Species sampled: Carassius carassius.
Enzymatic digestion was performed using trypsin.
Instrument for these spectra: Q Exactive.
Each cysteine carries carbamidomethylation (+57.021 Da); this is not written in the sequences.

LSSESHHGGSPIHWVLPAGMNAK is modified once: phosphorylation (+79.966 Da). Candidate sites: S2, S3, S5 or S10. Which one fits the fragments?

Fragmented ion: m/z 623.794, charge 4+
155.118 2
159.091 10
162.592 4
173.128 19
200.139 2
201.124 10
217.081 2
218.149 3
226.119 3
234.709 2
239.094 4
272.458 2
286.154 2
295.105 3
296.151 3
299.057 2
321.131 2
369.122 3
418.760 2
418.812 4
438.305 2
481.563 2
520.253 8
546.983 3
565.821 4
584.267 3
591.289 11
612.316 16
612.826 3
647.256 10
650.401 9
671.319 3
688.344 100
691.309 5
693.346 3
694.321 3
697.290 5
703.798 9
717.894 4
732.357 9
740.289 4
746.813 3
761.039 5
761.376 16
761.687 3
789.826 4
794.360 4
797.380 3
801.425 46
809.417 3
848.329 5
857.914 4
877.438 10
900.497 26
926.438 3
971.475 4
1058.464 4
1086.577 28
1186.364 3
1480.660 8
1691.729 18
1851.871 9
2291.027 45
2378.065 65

The fragment evidence, y16++ at 857.914, y17++ at 926.438 and y17+ at 1851.871, agrees with S10 but not with S5. Evidence: y16++ at 857.914, y17++ at 926.438 and y17+ at 1851.871. Fits S10. Does not fit S3. Ion evidence (y16++ at 857.914, y17++ at 926.438 and y17+ at 1851.871) fits S10, not S2. S10 carries the modification: LSSESHHGGS[Phospho]PIHWVLPAGMNAK.

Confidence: 98%
Annotation: {"159.091": "W immonium", "173.128": "a2+", "200.139": "y2-H2O+", "201.124": "b2+", "217.081": "int(SE)", "218.149": "y2+", "226.119": "int(PAG)", "286.154": "int(WV)", "296.151": "y6++", "520.253": "y5+", "591.289": "y6+", "612.316": "y11++", "671.319": "y7-NH3+", "688.344": "y7+", "703.798": "b13++", "797.380": "b15-H3PO4++", "801.425": "y8+", "857.914": "y16++", "877.438": "y17-H3PO4++", "900.497": "y9+", "926.438": "y17++", "1058.464": "b11-H3PO4+", "1086.577": "y10+", "1691.729": "b15+", "1851.871": "y17+"}